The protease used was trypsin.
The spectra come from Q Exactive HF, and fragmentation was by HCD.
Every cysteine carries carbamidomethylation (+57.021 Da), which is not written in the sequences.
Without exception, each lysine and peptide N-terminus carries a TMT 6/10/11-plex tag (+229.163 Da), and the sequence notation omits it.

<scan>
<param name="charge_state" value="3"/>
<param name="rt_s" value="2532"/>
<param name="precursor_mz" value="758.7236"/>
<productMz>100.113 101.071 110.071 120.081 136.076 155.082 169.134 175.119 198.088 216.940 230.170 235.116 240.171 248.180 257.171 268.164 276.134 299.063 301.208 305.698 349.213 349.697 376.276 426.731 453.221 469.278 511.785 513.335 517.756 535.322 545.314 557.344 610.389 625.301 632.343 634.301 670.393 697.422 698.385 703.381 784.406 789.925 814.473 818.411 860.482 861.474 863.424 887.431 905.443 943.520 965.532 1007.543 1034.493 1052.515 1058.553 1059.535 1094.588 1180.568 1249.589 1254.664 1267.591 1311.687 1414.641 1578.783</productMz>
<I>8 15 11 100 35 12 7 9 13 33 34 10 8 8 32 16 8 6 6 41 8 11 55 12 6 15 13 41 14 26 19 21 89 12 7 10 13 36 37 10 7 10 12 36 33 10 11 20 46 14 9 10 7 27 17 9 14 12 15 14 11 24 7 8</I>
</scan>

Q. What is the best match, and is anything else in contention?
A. SLDSADSFQSFYSPHK
Match confidence: confident

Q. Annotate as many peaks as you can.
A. imm(Q) 101.071, imm(H) 110.071, imm(F) 120.081, imm(Y) 136.076, cleaved tag 230.170, y_2++ 257.171, internal FQ 276.134, y_3++ 305.698, y_4++ 349.213, y_1 376.276, y_2 513.335, b_3 545.314, y_3 610.389, b_4 632.343, y_4 697.422, b_5 703.381, b_6 818.411, y_5 860.482, b_7-H2O 887.431, b_7 905.443, y_6 1007.543, b_8-H2O 1034.493, b_8 1052.515, y_7 1094.588, b_9 1180.568, b_10-H2O 1249.589, b_10 1267.591